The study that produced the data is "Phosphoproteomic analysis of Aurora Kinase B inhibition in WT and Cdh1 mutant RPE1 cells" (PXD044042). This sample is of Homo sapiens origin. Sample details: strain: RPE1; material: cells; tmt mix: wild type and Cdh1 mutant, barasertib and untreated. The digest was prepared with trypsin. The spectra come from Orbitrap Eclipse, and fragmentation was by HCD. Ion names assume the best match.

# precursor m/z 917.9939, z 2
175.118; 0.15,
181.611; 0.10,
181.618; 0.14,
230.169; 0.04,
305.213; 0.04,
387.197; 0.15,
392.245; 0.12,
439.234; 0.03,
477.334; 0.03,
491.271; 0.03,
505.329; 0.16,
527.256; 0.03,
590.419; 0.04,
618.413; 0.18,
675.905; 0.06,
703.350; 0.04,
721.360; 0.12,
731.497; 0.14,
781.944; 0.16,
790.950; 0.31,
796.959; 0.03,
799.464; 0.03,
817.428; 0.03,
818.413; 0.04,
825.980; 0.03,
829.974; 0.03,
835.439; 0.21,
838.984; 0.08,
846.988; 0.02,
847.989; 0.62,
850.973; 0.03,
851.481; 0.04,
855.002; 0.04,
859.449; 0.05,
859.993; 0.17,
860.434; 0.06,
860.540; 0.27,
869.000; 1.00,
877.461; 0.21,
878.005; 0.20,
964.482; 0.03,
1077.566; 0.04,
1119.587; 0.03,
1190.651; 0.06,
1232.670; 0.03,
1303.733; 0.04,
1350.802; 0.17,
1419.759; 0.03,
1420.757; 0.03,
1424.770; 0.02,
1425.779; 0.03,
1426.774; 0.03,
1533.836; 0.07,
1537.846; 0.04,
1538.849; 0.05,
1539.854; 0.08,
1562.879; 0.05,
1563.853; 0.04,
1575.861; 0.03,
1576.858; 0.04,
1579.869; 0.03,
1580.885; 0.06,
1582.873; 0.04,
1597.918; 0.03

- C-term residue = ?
  R, that is, arginine.

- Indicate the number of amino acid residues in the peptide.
  13 residues long.

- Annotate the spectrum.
  175.118 is y1 +R | 387.197 is y3 +PD | 392.245 is b1 +(+304.21)-S | 505.329 is b2 +L | 618.413 is b3 +L | 731.497 is b4 +L | 860.540 is b5 +E | 527.256 is y5-H3PO4 | 877.461 is y8-H3PO4 | 439.234 is y8-H3PO4²⁺ | 1119.587 is y10-H3PO4 | 1232.670 is y11-H3PO4 | 1350.802 is b10-H3PO4 | 675.905 is b10-H3PO4²⁺ | 1562.879 is b12-H3PO4 | 781.944 is b12-H3PO4²⁺ | 477.334 is a2 | 590.419 is a3 | 869.000 is precursor-H3PO4²⁺ | 305.213 is intact tag

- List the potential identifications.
  (+304.21)-SLLLEPPRGT(+79.97)PDR
Match confidence: 99%

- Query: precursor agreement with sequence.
  Referenced to the computed m/z of 917.9910, the error is +3.2 ppm.

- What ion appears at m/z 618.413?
  Assignment for m/z 618.413: b3, i.e. the first 3 residues (SLL), charge 1+.

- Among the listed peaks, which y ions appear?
  y1 and y3.